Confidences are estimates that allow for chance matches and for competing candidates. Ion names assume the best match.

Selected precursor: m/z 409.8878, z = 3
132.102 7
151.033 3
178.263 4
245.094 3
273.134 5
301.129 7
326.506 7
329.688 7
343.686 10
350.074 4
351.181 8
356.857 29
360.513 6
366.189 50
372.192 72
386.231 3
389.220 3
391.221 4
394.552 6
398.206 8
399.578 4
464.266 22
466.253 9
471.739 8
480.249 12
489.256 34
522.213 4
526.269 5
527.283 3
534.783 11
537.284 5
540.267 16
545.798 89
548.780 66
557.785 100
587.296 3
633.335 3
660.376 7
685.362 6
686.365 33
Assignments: 132.10: y1+ +L, 464.27: y7++, 545.80: y8++ +Y, 301.13: b2+ +HY, 480.25: b7++, 548.78: b8++ +H, 537.28: y8-NH3++, 398.21: b6-NH3++, 471.74: b7-NH3++, 540.27: b8-NH3++, 273.13: a2+
Best match: HYARRQFHL
Match probability: 0.99
Formula: C56H82N20O12 | Mass error: -0.4 ppm | Bonds covered: 4 of 8 | From protein: 1,4-alpha-glucan-branching enzyme (GBE1, Q04446) | Organism: Homo sapiens | Observed mass: 1226.642 Da

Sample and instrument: The analysed material came from Homo sapiens. The sample: extract: HLA ligand immunoaffinity purification; method: Orbitrap Fusion Lumos DDA. Digestion protocol: none (no protease). Fragmented by CID.